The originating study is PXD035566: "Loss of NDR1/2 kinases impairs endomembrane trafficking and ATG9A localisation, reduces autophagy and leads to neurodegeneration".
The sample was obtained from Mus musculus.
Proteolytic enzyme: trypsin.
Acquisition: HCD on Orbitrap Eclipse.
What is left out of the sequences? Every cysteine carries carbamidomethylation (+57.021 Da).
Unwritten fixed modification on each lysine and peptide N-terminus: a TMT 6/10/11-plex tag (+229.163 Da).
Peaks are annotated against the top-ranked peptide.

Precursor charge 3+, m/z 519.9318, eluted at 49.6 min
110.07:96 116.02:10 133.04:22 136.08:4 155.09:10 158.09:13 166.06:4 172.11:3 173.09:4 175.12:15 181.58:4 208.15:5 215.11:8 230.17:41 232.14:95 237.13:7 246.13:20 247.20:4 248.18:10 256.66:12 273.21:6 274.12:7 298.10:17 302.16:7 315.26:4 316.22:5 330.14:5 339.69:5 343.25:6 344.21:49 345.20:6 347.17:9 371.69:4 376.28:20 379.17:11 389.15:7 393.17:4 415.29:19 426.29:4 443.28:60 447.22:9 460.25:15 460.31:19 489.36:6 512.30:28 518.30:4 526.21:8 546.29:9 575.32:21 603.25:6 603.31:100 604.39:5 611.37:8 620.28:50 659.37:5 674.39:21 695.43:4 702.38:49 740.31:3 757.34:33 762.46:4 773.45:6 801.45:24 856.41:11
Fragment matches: 175.12 is y1 +R; 232.14 is y2 +G; 347.17 is y3 +D; 460.25 is y4 +L; 620.28 is y5 +C; 757.34 is y6 +H; 379.17 is y6++; 856.41 is y7 +V; 344.21 is b1 +N; 443.28 is b2 +V; 603.31 is b3 +C; 702.38 is b4 +V; 801.45 is b5 +V; 158.09 is y1-NH3; 215.11 is y2-NH3; 330.14 is y3-NH3; 603.25 is y5-NH3; 740.31 is y6-NH3; 316.22 is a1; 415.29 is a2; 575.32 is a3; 674.39 is a4; 773.45 is a5; 237.13 is int(VH); 246.13 is int(CL-CO); 274.12 is int(CL); 298.10 is int(HC); 389.15 is int(CLD); 526.21 is int(HCLD); 110.07 is H immonium; 133.04 is C(cam) immonium; 230.17 is tag ion
Proposed sequence: NVCVVHCLDGR
ID confidence: 0.99
Modifications: only the fixed ones
Elemental formula: C61[13C]4H109N20[15N]O19S2
Monoisotopic mass: 1556.7755 Da
Precursor error: -1.2 ppm
Share of listed intensity explained: 79%
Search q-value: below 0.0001
Protein match: Auxilin (Dnajc6, Q80TZ3)
Location: 183-193
Taxon: Mus musculus
Residues the ladder does not order: none